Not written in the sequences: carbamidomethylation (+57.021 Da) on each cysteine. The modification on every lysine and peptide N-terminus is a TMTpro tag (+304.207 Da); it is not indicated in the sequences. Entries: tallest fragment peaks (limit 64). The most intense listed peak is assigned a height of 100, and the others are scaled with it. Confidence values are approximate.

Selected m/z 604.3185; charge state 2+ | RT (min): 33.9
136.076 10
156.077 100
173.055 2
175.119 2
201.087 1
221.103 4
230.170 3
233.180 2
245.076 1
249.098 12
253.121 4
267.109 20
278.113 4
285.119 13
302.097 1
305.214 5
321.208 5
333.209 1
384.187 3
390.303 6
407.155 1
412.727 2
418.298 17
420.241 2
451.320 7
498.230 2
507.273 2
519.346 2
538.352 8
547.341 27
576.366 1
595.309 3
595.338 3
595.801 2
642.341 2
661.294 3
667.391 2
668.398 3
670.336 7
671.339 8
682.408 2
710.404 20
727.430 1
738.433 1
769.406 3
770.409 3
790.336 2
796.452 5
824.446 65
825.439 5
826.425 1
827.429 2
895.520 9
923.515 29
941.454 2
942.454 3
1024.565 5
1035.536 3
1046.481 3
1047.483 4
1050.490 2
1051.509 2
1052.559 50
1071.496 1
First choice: IEYNVEH (very high)
Formula: C48[13C]7H83N11[15N]2O17
Monoisotopic mass: 1206.6205 Da
Mass error: +1.6 ppm
Bonds covered: 6 of 6
Assignments:
156.077 → y(1)
824.446 → b(4)
1052.559 → b(6)
923.515 → b(5)
547.341 → b(2)
267.109 → y(2)-H2O
710.404 → b(3)
418.298 → b(1)
285.119 → y(2)
136.076 → Imm-Y
895.520 → a(5)
390.303 → a(1)
796.452 → a(4)
1024.565 → a(6)
305.214 → intact tag
278.113 → internal-YN
1035.536 → b(6)-NH3
595.309 → p-H2O^2+
384.187 → y(3)
661.294 → y(5)
682.408 → a(3)
595.801 → p-NH3^2+
790.336 → y(6)
519.346 → a(2)
498.230 → y(4)
407.155 → internal-EYN

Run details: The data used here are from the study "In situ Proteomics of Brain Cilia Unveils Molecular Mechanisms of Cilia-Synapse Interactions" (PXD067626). The biological material was derived from Mus musculus. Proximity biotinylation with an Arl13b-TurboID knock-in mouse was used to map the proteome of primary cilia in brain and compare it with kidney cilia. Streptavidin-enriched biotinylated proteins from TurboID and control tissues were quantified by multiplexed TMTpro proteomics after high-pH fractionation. Experimental condition: extract: streptavidin-enriched biotinylated proteins; fraction: fraction 2. Peptides were produced with trypsin as the protease. Fragmentation type: HCD.